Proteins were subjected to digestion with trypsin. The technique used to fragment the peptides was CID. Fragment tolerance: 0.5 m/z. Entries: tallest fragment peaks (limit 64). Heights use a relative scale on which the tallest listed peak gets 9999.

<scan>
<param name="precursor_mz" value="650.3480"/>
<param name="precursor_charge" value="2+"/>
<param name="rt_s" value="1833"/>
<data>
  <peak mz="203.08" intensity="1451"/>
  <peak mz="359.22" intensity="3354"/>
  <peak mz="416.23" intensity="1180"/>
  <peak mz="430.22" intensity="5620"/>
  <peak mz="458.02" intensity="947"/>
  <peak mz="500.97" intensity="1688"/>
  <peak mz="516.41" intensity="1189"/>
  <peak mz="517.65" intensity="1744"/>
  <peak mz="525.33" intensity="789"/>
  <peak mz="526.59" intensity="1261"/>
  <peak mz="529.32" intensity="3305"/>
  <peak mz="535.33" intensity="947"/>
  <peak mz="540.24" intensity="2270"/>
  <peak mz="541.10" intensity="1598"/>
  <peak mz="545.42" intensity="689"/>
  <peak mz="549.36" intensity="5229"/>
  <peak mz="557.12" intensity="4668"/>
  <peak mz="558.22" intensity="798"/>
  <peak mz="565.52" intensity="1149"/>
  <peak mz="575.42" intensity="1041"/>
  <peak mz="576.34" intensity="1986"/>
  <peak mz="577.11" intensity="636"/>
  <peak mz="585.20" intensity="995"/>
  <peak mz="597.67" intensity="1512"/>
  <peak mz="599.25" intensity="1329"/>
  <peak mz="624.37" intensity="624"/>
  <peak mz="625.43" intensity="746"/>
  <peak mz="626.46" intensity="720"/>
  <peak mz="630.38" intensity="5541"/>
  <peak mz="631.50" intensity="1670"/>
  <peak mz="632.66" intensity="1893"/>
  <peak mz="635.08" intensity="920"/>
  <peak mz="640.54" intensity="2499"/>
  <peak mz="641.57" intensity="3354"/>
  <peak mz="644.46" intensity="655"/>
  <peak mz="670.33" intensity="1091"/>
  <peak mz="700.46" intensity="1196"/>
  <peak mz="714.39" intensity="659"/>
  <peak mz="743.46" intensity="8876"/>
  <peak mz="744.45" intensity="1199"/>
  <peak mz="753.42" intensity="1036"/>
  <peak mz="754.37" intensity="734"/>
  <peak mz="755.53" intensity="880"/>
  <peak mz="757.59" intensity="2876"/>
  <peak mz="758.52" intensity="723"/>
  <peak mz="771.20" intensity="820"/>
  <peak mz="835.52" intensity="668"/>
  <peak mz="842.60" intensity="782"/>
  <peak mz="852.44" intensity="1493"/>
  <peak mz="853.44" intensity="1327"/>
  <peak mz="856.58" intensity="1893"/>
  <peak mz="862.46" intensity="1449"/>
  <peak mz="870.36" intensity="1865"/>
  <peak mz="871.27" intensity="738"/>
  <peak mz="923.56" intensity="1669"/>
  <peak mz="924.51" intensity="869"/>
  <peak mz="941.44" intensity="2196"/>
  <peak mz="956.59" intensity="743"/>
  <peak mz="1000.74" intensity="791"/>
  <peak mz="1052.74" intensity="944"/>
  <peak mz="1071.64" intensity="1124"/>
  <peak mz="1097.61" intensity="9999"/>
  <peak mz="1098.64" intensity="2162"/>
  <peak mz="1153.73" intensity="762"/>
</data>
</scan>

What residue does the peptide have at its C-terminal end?
That is serine (S).

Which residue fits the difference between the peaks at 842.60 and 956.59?
It works out to 113.99, which fits asparagine (N) (residue mass 114.04).

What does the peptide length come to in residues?
It contains 12 residues.

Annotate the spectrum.
y2+ +PS: 203.08
y3+ +R: 359.22
y4+ +A: 430.22
y5+ +V: 529.32
y6+ +T: 630.38
y7+ +L: 743.46
y8+ +V: 842.60
y9+ +N: 956.59
y10+ +D: 1071.64
b5+: 557.12
b6+ +L: 670.33
b8+ +TV: 870.36
b9+ +A: 941.44
b10+ +R: 1097.61
b10++: 549.36
b5-NH3+: 540.24
b7-H2O+: 753.42
b8-H2O+: 852.44
b9-H2O+: 923.56
p-H2O++: 641.57
b5+ isotope: 558.22
y6+ isotope: 631.50
y7+ isotope: 744.45
b8+ isotope: 871.27
b10+ isotope: 1098.64

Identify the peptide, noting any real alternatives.
- VEDNVLTVARPS - very high

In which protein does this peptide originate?
Large ribosomal subunit protein uL6 (rplF, P46898), residues 46 to 57.

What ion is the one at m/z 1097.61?
That's b10+ at m/z 1097.61, in other words the first 10 residues (VEDNVLTVAR), charge 1+.

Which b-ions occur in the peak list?
b5, b6, b8, b9 and b10.

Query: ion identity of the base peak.
The ion observed at m/z 1097.61 is b10+. It represents the first 10 residues (VEDNVLTVAR), charge 1+.